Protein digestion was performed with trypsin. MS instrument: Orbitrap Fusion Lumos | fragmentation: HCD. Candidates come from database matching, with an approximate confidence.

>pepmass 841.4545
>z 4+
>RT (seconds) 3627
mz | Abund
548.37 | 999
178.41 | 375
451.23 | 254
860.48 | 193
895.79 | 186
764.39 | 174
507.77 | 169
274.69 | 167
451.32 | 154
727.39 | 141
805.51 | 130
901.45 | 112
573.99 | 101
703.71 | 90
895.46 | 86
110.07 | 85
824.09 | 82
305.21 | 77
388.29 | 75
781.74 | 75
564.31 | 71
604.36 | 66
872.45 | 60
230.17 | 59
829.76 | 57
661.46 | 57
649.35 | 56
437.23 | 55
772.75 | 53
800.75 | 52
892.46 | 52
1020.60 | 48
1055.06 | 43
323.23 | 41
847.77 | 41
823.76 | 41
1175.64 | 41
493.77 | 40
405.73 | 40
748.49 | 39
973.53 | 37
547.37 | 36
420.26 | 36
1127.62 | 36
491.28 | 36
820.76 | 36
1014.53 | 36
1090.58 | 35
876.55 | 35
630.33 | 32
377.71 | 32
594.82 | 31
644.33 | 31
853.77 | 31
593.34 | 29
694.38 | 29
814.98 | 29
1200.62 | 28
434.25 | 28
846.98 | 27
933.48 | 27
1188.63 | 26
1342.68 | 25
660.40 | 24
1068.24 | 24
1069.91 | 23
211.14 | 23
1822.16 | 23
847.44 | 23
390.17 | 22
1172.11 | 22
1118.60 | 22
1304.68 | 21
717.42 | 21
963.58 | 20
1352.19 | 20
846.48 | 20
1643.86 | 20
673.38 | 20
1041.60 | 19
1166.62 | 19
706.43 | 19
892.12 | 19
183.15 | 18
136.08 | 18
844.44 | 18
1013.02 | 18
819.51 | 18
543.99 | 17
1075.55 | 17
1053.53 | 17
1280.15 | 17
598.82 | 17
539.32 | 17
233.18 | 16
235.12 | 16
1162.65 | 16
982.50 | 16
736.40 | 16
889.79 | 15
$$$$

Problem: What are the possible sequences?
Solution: [TMTpro]-GEIC[Carbamidomethyl]HLLC[Carbamidomethyl]K[TMTpro]PEYAYGSAGSLPK[TMTpro] (0.99)

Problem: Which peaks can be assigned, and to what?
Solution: immonium H 110.07, immonium Y 136.08, int LP-CO 183.15, int LP 211.14, y2(2+) 274.69, intact tag 305.21, int PEY 390.17, b5(2+) 451.23, y1 451.32, b2 491.28, b6(2+) 507.77, y2 548.37, b7(2+) 564.31, b9(3+) 573.99, int C[Carbamidomethyl]K[TMTpro] 593.34, b3 604.36, b8(2+) 644.33, b11(3+) 649.35, y3 661.46, b12(3+) 703.71, int LC[Carbamidomethyl]K[TMTpro] 706.43, b13(3+) 727.39, a4 736.40, y4 748.49, b4 764.39, b14(3+) 781.74, b15(3+) 800.75, y5 805.51, int LLC[Carbamidomethyl]K[TMTpro] 819.51, b16(3+) 829.76, b9(2+) 860.48, b18(3+) 872.45, y6 876.55, b5 901.45, y7 963.58, b11(2+) 973.53, b6 1014.53, y8 1020.60, b12(2+) 1055.06, b13(2+) 1090.58, y15(2+) 1118.60, b7 1127.62, b14(2+) 1172.11, b15(2+) 1200.62, b19-H2O(2+) 1342.68, y13 1643.86

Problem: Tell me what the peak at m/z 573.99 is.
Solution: That's b9(3+) at m/z 573.99, in other words the first 9 residues (GEICHLLCK), charge 3+.